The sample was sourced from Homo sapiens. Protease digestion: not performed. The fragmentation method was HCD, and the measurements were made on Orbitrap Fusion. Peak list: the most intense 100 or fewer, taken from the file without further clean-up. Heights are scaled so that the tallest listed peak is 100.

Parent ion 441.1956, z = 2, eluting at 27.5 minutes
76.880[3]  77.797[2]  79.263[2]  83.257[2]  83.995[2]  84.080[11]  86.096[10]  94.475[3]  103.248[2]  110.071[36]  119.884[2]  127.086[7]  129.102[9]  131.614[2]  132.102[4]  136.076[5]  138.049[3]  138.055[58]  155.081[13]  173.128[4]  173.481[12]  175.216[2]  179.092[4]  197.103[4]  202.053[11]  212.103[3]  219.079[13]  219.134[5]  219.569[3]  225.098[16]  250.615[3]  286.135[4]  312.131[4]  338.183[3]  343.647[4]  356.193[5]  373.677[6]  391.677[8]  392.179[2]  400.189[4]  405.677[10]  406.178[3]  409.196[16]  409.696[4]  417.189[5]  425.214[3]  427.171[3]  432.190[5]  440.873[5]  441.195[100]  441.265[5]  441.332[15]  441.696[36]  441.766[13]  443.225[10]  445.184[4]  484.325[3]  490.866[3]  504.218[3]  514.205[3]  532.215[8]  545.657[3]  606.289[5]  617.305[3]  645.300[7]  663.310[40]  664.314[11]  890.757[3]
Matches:
  AM(ox)GYSHSL (very strong, 99%)
Mods: oxidation on M2
Error: +2.0 ppm
Bonds covered: 7 of 7
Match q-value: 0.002
Protein: Protein RCC2 (RCC2, Q9P258)
Taxon: Homo sapiens
Order taken from the database: none
Peak labels: 86.096 -> imm L/I, 110.071 -> imm H, 132.102 -> y(1), 136.076 -> imm Y, 155.081 -> b(2)-CH4SO, 212.103 -> b(3)-CH4SO, 219.079 -> b(2), 219.134 -> y(2), 312.131 -> int SHS, 338.183 -> y(3)-H2O, 356.193 -> y(3), 373.677 -> y(7)-CH4SO²⁺, 405.677 -> y(7)²⁺, 406.178 -> y(7)²⁺ 13C, 409.196 -> precursor-CH4SO²⁺, 409.696 -> precursor-CH4SO²⁺ 13C, 425.214 -> y(4)-H2O, 432.190 -> precursor-H2O²⁺, 441.195 -> precursor²⁺, 441.696 -> precursor²⁺ 13C, 443.225 -> y(4), 445.184 -> int GYSH, 606.289 -> y(5), 645.300 -> y(6)-H2O, 663.310 -> y(6), 664.314 -> y(6) 13C